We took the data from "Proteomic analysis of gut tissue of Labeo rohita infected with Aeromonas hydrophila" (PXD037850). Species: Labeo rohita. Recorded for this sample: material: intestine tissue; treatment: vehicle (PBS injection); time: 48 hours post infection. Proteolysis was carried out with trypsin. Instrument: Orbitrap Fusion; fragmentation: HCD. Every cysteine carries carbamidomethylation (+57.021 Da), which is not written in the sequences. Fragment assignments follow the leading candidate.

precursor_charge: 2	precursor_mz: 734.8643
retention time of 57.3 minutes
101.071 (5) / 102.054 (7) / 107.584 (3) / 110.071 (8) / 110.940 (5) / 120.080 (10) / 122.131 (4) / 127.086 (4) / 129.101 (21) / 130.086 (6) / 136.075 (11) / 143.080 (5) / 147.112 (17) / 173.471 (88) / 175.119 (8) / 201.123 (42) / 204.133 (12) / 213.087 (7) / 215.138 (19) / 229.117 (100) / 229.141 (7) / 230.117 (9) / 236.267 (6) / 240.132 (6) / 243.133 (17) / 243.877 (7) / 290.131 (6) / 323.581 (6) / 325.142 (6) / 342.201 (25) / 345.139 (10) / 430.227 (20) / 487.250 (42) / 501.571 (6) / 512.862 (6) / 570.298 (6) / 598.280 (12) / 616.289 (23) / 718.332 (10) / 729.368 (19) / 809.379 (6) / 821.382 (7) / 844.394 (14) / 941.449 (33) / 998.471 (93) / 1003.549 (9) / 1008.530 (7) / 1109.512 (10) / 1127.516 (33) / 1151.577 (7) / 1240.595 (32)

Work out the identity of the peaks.
y1 +K at 147.112; y2 +G at 204.133; y4 +PE at 430.227; y5 +G at 487.250; y6 +E at 616.289; y7 +I at 729.368; y8 +D at 844.394; y9 +P at 941.449; y10 +G at 998.471; y11 +E at 1127.516; y12 +L at 1240.595; b2 +VE at 229.117; b3 +L at 342.201; y1-H2O at 129.101; y1-NH3 at 130.086; y6-H2O at 598.280; y11-H2O at 1109.512; a2 at 201.123; internal PD at 213.087; internal EL-CO at 215.138; internal EL at 243.133; E immonium at 102.054

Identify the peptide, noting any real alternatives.
VELEGPDIEGPEGK (prob. 0.99)

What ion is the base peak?
The ion at m/z 229.117 is b2, corresponding to the first 2 residues (VE), charge 1+.

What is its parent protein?
Neuroblast differentiation-associated AHNAK isoform X1 (ROHU_014472, A0A498NTE8), residues 845 to 858.